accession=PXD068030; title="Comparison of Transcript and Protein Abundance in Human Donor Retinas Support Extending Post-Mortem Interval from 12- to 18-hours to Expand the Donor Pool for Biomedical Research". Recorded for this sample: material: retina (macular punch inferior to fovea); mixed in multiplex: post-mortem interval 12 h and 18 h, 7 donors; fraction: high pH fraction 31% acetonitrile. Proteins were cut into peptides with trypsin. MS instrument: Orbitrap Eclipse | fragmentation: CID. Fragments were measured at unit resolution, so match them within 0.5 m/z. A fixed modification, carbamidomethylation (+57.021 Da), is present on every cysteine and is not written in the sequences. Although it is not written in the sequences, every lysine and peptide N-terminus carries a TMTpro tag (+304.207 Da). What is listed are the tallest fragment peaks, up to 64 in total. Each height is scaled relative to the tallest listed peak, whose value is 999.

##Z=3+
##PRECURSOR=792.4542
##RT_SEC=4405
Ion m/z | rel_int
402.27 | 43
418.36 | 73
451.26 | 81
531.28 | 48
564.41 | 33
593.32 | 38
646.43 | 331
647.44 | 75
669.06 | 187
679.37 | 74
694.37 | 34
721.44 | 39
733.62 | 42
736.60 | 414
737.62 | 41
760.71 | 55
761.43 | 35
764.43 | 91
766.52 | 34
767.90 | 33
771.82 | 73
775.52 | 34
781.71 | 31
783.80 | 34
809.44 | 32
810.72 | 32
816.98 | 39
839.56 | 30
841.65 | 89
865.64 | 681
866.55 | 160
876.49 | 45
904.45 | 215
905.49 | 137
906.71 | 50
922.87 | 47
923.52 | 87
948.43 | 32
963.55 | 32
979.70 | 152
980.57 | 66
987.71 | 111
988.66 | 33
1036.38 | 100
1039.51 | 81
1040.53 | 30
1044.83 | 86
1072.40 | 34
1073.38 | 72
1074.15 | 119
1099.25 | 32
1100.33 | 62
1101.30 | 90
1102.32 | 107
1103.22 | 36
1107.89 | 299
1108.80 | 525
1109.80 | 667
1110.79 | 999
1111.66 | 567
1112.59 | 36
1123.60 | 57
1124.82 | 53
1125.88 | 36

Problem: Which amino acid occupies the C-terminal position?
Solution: R = arginine.

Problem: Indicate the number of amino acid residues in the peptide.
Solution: Residue count: 14.

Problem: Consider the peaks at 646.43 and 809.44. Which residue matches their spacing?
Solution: The spacing comes out at 163.01. That corresponds to tyrosine (Y), residue mass 163.06.

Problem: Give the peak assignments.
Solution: 402.27 -> y3; 418.36 -> b1; 646.43 -> b3; 647.44 -> b3 13C; 669.06 -> y8++; 694.37 -> y5; 733.62 -> y9++; 736.60 -> b7++; 809.44 -> b4; 841.65 -> b9++; 865.64 -> y11++; 904.45 -> y7; 905.49 -> y7 13C; 979.70 -> y13++; 987.71 -> b11++; 1039.51 -> b6; 1040.53 -> b6 13C; 1044.83 -> b12++; 1101.30 -> b13++

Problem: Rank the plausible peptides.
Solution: {"LLDYTEKPLYENLR": "99%"}